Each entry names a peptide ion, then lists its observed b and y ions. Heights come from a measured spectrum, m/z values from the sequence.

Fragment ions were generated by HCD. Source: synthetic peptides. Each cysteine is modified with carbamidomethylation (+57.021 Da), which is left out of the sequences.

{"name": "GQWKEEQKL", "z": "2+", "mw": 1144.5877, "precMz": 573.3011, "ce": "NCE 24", "mz": [132.102,186.087,260.197,372.167,388.255,480.761,500.262,507.754,544.790,629.304,646.341,758.347,774.436,886.405,960.515,1014.500], "intensity": [4.5,90.9,47.0,26.3,34.6,77.3,6.5,65.0,9.3,17.3,35.7,54.8,47.8,100.0,95.2,9.2], "annotation": ["y1","b2","y2","b3","y3","y7^2","b4","b8^2","y8^2","b5","y5","b6","y6","b7","y7","b8"]}

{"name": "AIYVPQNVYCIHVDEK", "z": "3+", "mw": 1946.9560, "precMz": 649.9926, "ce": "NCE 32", "mz": [147.113,185.128,276.155,348.192,391.182,627.310,702.832,751.359,800.893,900.424,1063.488,1162.556,1276.599], "intensity": [24.9,33.1,5.6,34.9,6.8,7.0,3.7,100.0,5.6,5.3,34.7,5.7,30.1], "annotation": ["y1","b2","y2","b3","y3","y5","y11^2","y12^2","y13^2","y7","y8","y9","y10"]}

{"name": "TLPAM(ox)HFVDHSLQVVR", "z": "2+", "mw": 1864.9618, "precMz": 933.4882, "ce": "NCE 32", "mz": [175.119,215.139,274.187,373.256,501.314,668.860,701.430,742.377,826.422,838.489,953.516,1052.585,1199.653,1336.712], "intensity": [13.3,7.7,5.2,3.5,4.1,14.6,11.0,11.5,100.0,46.7,28.9,34.5,38.6,19.9], "annotation": ["y1","b2","y2","y3","y4","y11^2","y6","y12^2","y14^2","y7","y8","y9","y10","y11"]}

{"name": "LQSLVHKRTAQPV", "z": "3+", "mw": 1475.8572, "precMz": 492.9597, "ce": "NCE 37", "mz": [118.086,215.139,242.150,329.182,343.198,403.748,442.266,468.772,481.798,515.282,518.307,541.334,567.841,574.849,618.365,631.870,671.383,678.393,680.396,682.394,799.478,806.488,936.537,1035.606,1148.690,1235.722], "intensity": [2.3,100.0,19.5,11.7,0.6,0.2,1.0,10.1,0.7,0.4,3.0,0.7,2.5,1.3,12.3,6.3,6.0,0.9,0.3,4.5,9.6,0.6,12.2,3.6,0.8,0.3], "annotation": ["y1","y2","b2","b3","y3","b7^2","b4","y8^2","b8^2","y5","y9^2","b5","b10^2","y10^2","y11^2","b11^2","y6","b6","b12^2","y12^2","y7","b7","y8","y9","y10","y11"]}

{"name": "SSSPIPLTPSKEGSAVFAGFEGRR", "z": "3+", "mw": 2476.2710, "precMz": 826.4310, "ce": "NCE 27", "mz": [175.071,175.119,262.103,359.156,388.242,472.240,569.293,627.323,664.353,682.377,691.844,721.374,783.425,799.408,847.934,898.458,955.000,1003.526,1060.068,1108.595,1109.585,1152.111], "intensity": [0.8,2.0,1.4,8.6,1.0,7.6,0.4,0.5,1.4,1.5,0.6,0.7,1.8,0.6,23.1,10.8,3.3,100.0,4.6,8.5,7.1,1.3], "annotation": ["b2","y1","b3","b4","y3","b5","b6","y12^2","y5","b7","y13^2","y6","b8","y15^2","y16^2","y17^2","y18^2","y19^2","y20^2","y21^2","y10","y22^2"]}

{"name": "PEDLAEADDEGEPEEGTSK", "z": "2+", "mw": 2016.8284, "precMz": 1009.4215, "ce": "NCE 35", "mz": [147.113,227.103,234.145,335.193,342.130,392.214,455.214,521.257,526.251,650.299,655.293,726.330,747.352,841.357,876.395,933.416,956.384,1062.459,1142.448,1177.485,1271.491,1292.512,1363.550,1492.592,1563.629,1676.713], "intensity": [3.3,28.3,8.2,4.9,100.0,20.9,20.7,18.6,14.1,2.8,7.4,3.3,76.4,3.4,2.8,11.9,1.6,6.9,1.7,8.1,2.3,7.9,10.0,6.9,7.3,1.1], "annotation": ["y1","b2","y2","y3","b3","y4","b4","y5","b5","y6","b6","b7","y7","b8","y8","y9","b9","y10","b11","y11","b12","y12","y13","y14","y15","y16"]}

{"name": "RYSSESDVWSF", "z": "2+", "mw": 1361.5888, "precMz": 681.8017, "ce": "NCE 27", "mz": [166.086,253.118,312.143,320.172,407.204,413.172,439.198,462.707,494.236,538.266,555.746,599.262,623.278,710.310,825.337,924.406,1110.485,1197.517], "intensity": [26.5,61.5,1.0,0.7,0.9,3.8,10.7,3.4,0.9,0.3,13.2,6.7,5.6,2.4,55.0,100.0,51.0,7.3], "annotation": ["y1","y2","b5^2","b2","b3","b7^2","y3","b8^2","b4","y4","b9^2","b10^2","b5","b6","b7","b8","b9","b10"]}

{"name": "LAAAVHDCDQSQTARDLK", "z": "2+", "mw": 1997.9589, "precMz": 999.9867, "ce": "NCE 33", "mz": [185.128,256.166,327.203,563.330,678.357,787.355,836.889,870.392,872.408,907.926,918.500,1046.559,1321.616,1436.643,1573.702], "intensity": [22.7,39.1,56.7,23.6,21.1,100.0,37.8,61.3,29.8,36.1,22.3,54.3,59.2,80.7,90.3], "annotation": ["b2","b3","b4","b6","b7","y13^2","y14^2","b16^2","y15^2","y16^2","y8","y9","y11","y12","y13"]}

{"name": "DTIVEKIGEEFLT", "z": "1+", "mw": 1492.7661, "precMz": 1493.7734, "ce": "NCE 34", "mz": [217.082,330.166,429.234,558.277,686.372,799.456,808.409,856.477,936.504,985.520,1065.546,1114.563,1164.615,1261.631], "intensity": [17.1,100.0,84.4,59.5,18.6,61.4,2.1,15.2,12.6,7.1,3.6,4.7,1.6,1.8], "annotation": ["b2","b3","b4","b5","b6","b7","y7","b8","y8","b9","y9","b10","y10","b11"]}

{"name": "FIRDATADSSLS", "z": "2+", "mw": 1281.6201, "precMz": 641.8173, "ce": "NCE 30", "mz": [106.050,219.134,261.160,306.166,352.690,388.208,417.261,445.722,489.238,532.288,532.754,589.296,603.325,704.373,775.410,890.437,977.469,1022.475,1064.501,1177.585], "intensity": [4.0,45.8,5.1,3.8,1.9,5.9,4.3,57.1,14.5,3.6,3.8,1.2,8.3,15.8,24.9,46.3,22.3,3.0,100.0,2.3], "annotation": ["y1","y2","b2","y3","b6^2","b7^2","b3","b8^2","b9^2","b4","b10^2","b11^2","b5","b6","b7","b8","b9","y10","b10","b11"]}

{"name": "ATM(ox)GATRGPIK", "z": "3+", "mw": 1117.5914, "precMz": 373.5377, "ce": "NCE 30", "mz": [147.113,173.092,260.197,336.214,357.250,371.732,400.243,414.271,473.761,524.284,570.372,671.420,742.457,762.356,799.478], "intensity": [93.1,35.3,4.3,7.7,4.1,12.0,100.0,11.5,63.3,23.6,5.6,31.2,12.5,1.8,65.4], "annotation": ["y1","b2","y2","y6^2","y3","y7^2","y8^2","y4","y9^2","y10^2","y5","y6","y7","b8","y8"]}

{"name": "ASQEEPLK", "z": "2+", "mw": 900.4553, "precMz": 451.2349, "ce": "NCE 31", "mz": [147.113,159.076,260.197,357.250,372.200,415.716,486.292,615.335,743.393,830.425], "intensity": [55.4,47.1,8.0,100.0,13.7,19.7,21.3,97.9,70.9,43.8], "annotation": ["y1","b2","y2","y3","y6^2","y7^2","y4","y5","y6","y7"]}

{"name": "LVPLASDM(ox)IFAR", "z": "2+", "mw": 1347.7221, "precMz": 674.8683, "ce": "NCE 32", "mz": [175.119,213.160,246.156,310.213,384.689,393.224,423.297,428.205,463.724,494.334,506.309,520.266,568.792,618.326,653.344,768.371,855.403,926.440,1039.524,1136.577], "intensity": [6.9,12.9,5.8,2.6,0.6,9.2,0.4,2.1,2.1,0.6,5.5,4.5,92.0,1.5,13.7,10.5,39.2,100.0,28.7,25.7], "annotation": ["y1","b2","y2","b3","y6^2","y3","b4","y7^2","y8^2","b5","y4","y9^2","y10^2","y11^2","y5","y6","y7","y8","y9","y10"]}